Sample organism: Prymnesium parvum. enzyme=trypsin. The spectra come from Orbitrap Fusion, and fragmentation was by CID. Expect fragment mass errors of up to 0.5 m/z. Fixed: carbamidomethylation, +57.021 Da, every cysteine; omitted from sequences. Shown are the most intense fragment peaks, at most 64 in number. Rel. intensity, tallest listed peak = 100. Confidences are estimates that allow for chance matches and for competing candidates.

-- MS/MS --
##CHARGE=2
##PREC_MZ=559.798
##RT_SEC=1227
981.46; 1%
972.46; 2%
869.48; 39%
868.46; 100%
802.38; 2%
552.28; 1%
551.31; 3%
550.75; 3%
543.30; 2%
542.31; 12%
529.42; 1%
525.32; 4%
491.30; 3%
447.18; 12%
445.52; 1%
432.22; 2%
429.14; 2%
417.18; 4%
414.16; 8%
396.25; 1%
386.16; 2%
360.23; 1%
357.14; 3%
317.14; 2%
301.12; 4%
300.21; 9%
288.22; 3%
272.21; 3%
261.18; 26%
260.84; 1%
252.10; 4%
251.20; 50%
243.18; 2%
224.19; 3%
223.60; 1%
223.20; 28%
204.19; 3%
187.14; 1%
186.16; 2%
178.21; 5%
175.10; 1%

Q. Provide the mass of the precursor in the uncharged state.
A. 1117.581 Da; that is (m/z − 1.00728) times 2.

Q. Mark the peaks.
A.
| m/z | ion |
|---|---|
| 317.14 | y3 +AVK |
| 432.22 | y4 +D |
| 386.16 | y7++ +NQP |
| 868.46 | y8 +P |
| 491.30 | y9++ +I |
| 251.20 | b2 +HI |
| 802.38 | b7 |
| 972.46 | b9 +AV |
| 300.21 | y3-NH3 |
| 414.16 | y4-H2O |
| 223.20 | a2 |
| 550.75 | precursor-H2O++ |
| 869.48 | y8 13C |

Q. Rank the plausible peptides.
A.
  HIPNQPDAVK (confidence 99%)

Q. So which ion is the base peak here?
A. m/z 868.46 is y8: the last 8 residues (PNQPDAVK), charge 1+.

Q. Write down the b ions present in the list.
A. b2, b7 and b9.

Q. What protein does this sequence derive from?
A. UDP-galactopyranose mutase C-terminal domain-containing protein (AB1Y20_004408, A0AB34IYR0), residues 362 to 371.